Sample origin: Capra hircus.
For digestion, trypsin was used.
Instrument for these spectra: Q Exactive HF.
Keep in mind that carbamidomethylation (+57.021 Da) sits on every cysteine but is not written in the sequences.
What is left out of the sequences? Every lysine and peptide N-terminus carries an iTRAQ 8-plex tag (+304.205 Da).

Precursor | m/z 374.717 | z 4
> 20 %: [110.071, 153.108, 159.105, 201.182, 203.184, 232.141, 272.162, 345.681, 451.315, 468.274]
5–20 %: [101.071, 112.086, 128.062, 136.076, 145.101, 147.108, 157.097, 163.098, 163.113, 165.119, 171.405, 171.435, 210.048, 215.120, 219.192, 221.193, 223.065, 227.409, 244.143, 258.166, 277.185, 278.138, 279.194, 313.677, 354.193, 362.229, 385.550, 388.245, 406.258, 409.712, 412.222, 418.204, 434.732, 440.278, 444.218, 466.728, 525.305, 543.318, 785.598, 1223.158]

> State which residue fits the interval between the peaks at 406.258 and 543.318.
Peak-to-peak difference 137.060; matches histidine (H), residue mass 137.059.

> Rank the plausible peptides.
THM[Oxidation]QNIK (high, 99%)

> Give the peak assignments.
110.071 -> imm. H | 272.162 -> b2^2 | 451.315 -> y1 | 345.681 -> b3^2 | 543.318 -> b2 | 466.728 -> b5^2 | 406.258 -> b1 | 409.712 -> b4^2 | 101.071 -> imm. Q | 525.305 -> b2-18